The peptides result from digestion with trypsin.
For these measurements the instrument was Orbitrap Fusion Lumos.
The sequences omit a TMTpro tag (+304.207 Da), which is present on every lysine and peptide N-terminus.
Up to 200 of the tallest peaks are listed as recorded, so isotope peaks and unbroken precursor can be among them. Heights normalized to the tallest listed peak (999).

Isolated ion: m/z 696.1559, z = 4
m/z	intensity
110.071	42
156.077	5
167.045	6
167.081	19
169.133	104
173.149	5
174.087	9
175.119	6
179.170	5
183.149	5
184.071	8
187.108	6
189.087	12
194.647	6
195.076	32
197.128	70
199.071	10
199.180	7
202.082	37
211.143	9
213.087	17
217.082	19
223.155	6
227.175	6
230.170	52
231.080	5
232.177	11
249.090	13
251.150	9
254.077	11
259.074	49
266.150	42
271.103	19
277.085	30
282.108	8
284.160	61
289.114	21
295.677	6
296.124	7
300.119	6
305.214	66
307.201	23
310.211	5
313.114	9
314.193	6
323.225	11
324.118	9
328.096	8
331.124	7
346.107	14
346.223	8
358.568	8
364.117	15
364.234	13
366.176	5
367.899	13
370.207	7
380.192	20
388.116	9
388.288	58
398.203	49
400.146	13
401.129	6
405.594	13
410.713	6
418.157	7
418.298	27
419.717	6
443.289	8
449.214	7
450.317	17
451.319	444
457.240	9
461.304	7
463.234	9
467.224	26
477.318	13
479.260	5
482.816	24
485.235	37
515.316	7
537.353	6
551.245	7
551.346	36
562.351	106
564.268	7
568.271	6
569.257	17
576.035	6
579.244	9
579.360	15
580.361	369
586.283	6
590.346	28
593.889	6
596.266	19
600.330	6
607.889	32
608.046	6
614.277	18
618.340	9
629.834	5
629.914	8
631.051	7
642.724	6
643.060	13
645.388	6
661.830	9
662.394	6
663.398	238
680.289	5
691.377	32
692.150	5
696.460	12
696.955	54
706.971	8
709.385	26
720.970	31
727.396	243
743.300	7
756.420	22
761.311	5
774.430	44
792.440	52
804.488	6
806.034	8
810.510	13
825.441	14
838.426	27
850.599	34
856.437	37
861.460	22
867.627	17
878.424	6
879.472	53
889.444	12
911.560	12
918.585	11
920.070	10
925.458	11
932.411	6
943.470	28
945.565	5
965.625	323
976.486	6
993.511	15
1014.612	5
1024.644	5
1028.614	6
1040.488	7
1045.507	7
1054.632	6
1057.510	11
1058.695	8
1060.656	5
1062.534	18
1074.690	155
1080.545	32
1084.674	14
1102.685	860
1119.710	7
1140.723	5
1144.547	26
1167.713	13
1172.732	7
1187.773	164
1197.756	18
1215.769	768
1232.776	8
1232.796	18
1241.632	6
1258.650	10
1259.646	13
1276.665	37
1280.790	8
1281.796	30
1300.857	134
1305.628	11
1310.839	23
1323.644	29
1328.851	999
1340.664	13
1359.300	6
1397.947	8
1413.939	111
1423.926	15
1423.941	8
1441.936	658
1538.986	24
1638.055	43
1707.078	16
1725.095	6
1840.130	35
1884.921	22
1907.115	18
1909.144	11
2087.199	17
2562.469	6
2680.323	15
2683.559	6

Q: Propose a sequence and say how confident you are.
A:
1) LKDHLLIPVSNSEM(+15.99)EK, probability 0.99

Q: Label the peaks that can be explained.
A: Imm-H 110.071; internal PV-CO 169.133; internal SN-CO 174.087; internal IP-CO 183.149; internal SN-H2O 184.071; internal VS 187.108; internal SE-CO 189.087; internal PV 197.128; internal SE-H2O 199.071; internal LL-CO 199.180; internal SN 202.082; internal IP 211.143; internal SE 217.082; internal HL-CO 223.155; internal LL 227.175; internal EM(+15.99)-CO 249.090; internal HL 251.150; internal EM(+15.99)-H2O 259.074; internal PVS-H2O 266.150; internal SNS-H2O 271.103; internal EM(+15.99) 277.085; internal PVS 284.160; internal SNS 289.114; tag ion 305.214; internal IPV 310.211; internal NSE-H2O 313.114; internal NSE 331.124; internal SEM(+15.99)-H2O 346.107; internal SEM(+15.99) 364.117; internal HLL 364.234; internal DHL 366.176; internal PVSN 398.203; internal SNSE 418.157; b(1) 418.298; y(4)-H2O 2+ 419.717; y(1) 451.319; y(5)-H2O 2+ 463.234; internal HLLI 477.318; internal DHLL 479.260; internal PVSNS 485.235; y(2)-H2O 562.351; y(7)-NH3 2+ 564.268; y(2) 580.361; internal PVSNSE 614.277; b(12) 3+ 642.724; b(12) 3+ 13C 643.060; y(9)-H2O 2+ 661.830; y(3)-CH4SO 663.398; y(3)-H2O 709.385; y(3) 727.396; y(4)-CH4SO 792.440; y(4)-H2O 838.426; b(2) 850.599; y(4) 856.437; y(5)-CH4SO 879.472; b(11)-NH3 2+ 911.560; b(11) 2+ 920.070; y(5)-H2O 925.458; y(5) 943.470; b(3) 965.625; y(6)-CH4SO 993.511; y(6)-NH3 1040.488; y(6) 1057.510; a(4) 1074.690; y(7)-CH4SO 1080.545; b(4)-H2O 1084.674; b(4) 1102.685; y(7) 1144.547; a(5) 1187.773; b(5)-H2O 1197.756; b(5) 1215.769; y(9)-CH4SO 1276.665; a(6) 1300.857; b(6)-H2O 1310.839; y(9)-NH3 1323.644; b(6) 1328.851; y(9) 1340.664; a(7) 1413.939; b(7)-H2O 1423.926; b(7) 1441.936; b(8) 1538.986; b(9) 1638.055; b(10)-H2O 1707.078; b(10) 1725.095; b(12)-NH3 1909.144

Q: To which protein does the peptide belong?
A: N(G),N(G)-dimethylarginine dimethylaminohydrolase 1 (Ddah1, Q9CWS0), residues 252 to 267.

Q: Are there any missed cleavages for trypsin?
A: missed=1; after K2.

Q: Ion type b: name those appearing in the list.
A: b1, b2, b3, b4, b5, b6, b7, b8, b9, b10, b11 and b12.

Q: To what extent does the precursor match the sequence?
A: The theoretical value, m/z 696.1555, yields a relative error of +0.6 ppm.